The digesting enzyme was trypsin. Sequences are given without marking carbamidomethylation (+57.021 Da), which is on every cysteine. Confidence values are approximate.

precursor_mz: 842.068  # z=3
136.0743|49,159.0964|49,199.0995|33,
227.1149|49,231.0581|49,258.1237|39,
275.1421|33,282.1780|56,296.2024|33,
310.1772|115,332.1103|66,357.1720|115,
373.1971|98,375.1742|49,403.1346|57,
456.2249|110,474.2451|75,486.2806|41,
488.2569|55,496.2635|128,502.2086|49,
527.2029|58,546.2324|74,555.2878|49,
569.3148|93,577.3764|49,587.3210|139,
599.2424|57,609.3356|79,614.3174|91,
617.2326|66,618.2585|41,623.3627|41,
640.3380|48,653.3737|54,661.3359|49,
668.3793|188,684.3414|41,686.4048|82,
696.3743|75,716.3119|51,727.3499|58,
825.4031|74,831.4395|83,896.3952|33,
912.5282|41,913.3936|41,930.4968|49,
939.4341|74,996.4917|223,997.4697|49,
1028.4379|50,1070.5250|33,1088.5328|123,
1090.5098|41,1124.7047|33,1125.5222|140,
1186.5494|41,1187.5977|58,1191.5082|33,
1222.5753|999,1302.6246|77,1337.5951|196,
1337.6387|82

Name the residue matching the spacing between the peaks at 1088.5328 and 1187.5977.
A gap of 99.0649 fits valine (V), residue mass 99.0684.

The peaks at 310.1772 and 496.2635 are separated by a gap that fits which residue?
The peaks are 186.0863 apart, matching tryptophan (W) with residue mass 186.0793.

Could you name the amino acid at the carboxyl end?
Residue: lysine (K).

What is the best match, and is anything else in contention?
LVCLTVATDDVDPEGNESIWYK - 99%

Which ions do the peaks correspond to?
310.1772 = y2 | 496.2635 = y3 | 609.3356 = y4 | 696.3743 = y5 | 825.4031 = y6 | 996.4917 = y8 | 1125.5222 = y9 | 1222.5753 = y10 | 1337.5951 = y11 | 373.1971 = b3 | 486.2806 = b4 | 587.3210 = b5 | 1088.5328 = b10 | 1187.5977 = b11 | 1302.6246 = b12 | 569.3148 = b5-H2O | 668.3793 = b6-H2O | 1070.5250 = b10-H2O | 332.1103 = internal-TDD | 136.0743 = imm Y

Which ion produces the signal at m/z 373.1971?
The annotation at m/z 373.1971 is b3, which stands for the first 3 residues (LVC), charge 1+.

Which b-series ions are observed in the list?
b3, b4, b5, b10, b11 and b12.